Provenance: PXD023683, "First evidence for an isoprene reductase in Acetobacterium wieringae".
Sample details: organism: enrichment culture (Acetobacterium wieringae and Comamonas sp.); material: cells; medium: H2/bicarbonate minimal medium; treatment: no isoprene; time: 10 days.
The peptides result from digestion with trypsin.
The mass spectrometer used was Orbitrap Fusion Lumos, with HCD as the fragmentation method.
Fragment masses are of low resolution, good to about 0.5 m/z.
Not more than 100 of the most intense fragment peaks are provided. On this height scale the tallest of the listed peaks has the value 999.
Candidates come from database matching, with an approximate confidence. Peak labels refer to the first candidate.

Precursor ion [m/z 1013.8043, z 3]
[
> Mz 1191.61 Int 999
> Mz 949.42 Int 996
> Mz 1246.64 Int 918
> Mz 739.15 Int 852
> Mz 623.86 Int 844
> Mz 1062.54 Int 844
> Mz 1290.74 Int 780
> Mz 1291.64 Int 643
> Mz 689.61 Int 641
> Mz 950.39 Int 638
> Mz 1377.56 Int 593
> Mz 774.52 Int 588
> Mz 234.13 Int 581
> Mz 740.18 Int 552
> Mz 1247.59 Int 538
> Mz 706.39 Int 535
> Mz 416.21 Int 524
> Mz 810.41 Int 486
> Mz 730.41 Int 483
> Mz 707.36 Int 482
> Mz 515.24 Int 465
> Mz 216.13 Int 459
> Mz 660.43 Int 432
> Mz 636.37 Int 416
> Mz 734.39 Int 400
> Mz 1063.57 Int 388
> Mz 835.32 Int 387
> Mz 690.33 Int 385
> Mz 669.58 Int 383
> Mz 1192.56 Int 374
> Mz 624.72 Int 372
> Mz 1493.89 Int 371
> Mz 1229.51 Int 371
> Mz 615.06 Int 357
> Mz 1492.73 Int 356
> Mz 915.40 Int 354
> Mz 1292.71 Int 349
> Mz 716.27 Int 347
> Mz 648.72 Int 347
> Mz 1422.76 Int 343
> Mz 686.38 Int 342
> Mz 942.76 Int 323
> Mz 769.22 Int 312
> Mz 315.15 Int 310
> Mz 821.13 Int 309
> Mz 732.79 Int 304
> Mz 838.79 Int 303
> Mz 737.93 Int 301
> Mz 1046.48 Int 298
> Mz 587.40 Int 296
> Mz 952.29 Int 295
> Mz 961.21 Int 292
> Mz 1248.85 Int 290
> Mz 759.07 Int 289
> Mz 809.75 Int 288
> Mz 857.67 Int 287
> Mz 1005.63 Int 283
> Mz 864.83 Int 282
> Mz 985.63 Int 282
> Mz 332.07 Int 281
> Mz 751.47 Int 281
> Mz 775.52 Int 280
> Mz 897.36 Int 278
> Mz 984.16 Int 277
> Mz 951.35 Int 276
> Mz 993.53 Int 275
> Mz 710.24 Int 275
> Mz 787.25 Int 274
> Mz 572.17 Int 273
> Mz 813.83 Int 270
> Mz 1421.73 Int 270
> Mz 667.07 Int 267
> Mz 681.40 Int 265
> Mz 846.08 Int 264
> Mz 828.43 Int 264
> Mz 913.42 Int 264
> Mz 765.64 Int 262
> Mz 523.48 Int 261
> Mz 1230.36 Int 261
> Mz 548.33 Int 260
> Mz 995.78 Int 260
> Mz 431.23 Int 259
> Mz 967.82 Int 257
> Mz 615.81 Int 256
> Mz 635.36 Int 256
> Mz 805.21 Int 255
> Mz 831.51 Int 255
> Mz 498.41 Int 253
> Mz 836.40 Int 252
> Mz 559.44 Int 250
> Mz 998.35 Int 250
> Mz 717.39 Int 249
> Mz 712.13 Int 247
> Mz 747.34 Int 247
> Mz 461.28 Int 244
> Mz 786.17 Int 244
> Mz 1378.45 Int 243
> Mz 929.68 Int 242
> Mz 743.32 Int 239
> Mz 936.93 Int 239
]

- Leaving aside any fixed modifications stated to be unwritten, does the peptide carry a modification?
  Negative.

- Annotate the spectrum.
  234.13 (y2) | 461.28 (y4) | 548.33 (y5) | 635.36 (y6) | 706.39 (y7) | 835.32 (y8) | 949.42 (y9) | 1062.54 (y10) | 1191.61 (y11) | 1290.74 (y12) | 1421.73 (y13) | 1492.73 (y14) | 747.34 (y14++) | 216.13 (b2) | 416.21 (b4) | 515.24 (b5) | 572.17 (b6) | 686.38 (b7) | 787.25 (b8) | 915.40 (b9) | 1046.48 (b10) | 559.44 (b11++) | 1377.56 (b13) | 739.15 (b14++) | 774.52 (b15++) | 809.75 (b16++) | 897.36 (y17++ or b9-H2O) | 1246.64 (b24++ or b12) | 836.40 (y8 isotope) | 950.39 (y9 isotope) | 1063.57 (y10 isotope) | 1192.56 (y11 isotope) | 1291.64 (y12 isotope) | 1378.45 (b13 isotope) | 1493.89 (y14 isotope)

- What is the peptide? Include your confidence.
  TNAEVGNTQMAEMVAAMVEINEASSNISK
Confidence: 99%
Other candidates: none found

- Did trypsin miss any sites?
  The peptide contains none.